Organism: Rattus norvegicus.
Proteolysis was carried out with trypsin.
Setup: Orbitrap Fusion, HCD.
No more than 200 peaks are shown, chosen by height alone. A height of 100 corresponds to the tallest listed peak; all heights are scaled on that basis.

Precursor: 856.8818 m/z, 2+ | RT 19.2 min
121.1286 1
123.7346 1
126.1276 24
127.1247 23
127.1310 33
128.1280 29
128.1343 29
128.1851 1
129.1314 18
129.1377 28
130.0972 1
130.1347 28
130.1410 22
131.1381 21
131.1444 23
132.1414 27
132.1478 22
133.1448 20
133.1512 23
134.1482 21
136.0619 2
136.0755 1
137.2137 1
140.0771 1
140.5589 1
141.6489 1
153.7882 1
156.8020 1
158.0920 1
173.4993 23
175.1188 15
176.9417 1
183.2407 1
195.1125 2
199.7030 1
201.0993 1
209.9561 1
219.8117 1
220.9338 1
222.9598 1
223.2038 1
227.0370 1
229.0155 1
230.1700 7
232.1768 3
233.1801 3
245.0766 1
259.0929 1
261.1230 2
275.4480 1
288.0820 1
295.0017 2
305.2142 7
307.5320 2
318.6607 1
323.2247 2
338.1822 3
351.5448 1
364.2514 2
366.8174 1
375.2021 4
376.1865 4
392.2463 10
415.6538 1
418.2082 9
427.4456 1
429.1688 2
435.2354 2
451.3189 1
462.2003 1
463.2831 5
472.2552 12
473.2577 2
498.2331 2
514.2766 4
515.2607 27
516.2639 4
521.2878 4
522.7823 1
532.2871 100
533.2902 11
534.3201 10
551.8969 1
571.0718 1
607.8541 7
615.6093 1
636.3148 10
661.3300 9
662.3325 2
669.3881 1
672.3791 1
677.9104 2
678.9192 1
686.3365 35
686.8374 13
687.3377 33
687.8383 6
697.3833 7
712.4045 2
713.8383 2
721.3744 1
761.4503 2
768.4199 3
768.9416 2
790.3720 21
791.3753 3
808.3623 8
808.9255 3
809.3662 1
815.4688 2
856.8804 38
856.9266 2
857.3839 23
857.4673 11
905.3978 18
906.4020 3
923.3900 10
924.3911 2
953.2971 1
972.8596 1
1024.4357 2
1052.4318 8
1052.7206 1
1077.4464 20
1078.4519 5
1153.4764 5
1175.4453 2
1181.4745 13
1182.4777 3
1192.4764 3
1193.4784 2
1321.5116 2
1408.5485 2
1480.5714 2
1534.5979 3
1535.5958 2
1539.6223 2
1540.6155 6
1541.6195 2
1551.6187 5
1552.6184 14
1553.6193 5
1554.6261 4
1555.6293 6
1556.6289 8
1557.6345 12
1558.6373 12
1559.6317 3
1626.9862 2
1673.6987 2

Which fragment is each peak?
175.1188: y1; 338.1822: y2; 435.2354: y3; 532.2871: y4; 661.3300: y5; 790.3720: y6; 905.3978: y7; 1077.4464: y9; 1192.4764: y10; 1321.5116: y11; 392.2463: b1; 521.2878: b2; 636.3148: b3; 808.3623: b5; 923.3900: b6; 1052.4318: b7; 1181.4745: b8; 158.0920: y1-NH3; 418.2082: y3-NH3; 514.2766: y4-H2O; 515.2607: y4-NH3; 1175.4453: y10-NH3; 364.2514: a1; 1024.4357: a7; 1153.4764: a8; 856.8804: prec^2; 195.1125: PP internal; 245.0766: ED internal; 259.0929: EE internal; 261.1230: PY internal; 288.0820: DGD internal; 136.0755: Y immonium; 305.2142: cleaved tag; 126.1276: reporter ion; 127.1247: reporter ion; 127.1310: reporter ion; 128.1280: reporter ion; 128.1343: reporter ion; 129.1314: reporter ion; 129.1377: reporter ion; 130.1347: reporter ion; 130.1410: reporter ion; 131.1381: reporter ion; 131.1444: reporter ion; 132.1414: reporter ion; 132.1478: reporter ion; 133.1448: reporter ion; 133.1512: reporter ion; 134.1482: reporter ion; 516.2639: y4-NH3 M+1; 533.2902: y4 M+1; 662.3325: y5 M+1; 791.3753: y6 M+1; 809.3662: b5 M+1; 857.3839: prec^2 M+1; 906.4020: y7 M+1; 924.3911: b6 M+1; 1078.4519: y9 M+1; 1182.4777: b8 M+1; 1193.4784: y10 M+1

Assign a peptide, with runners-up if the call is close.
1. (tmtpro)-SEDGDDEEPPYR (99%)

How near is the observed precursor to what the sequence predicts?
With a calculated m/z of 856.8822, the error comes to -0.4 ppm.

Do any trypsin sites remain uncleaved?
The peptide contains none.

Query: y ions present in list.
y1, y2, y3, y4, y5, y6, y7, y9, y10 and y11.

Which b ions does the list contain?
b1, b2, b3, b5, b6, b7 and b8.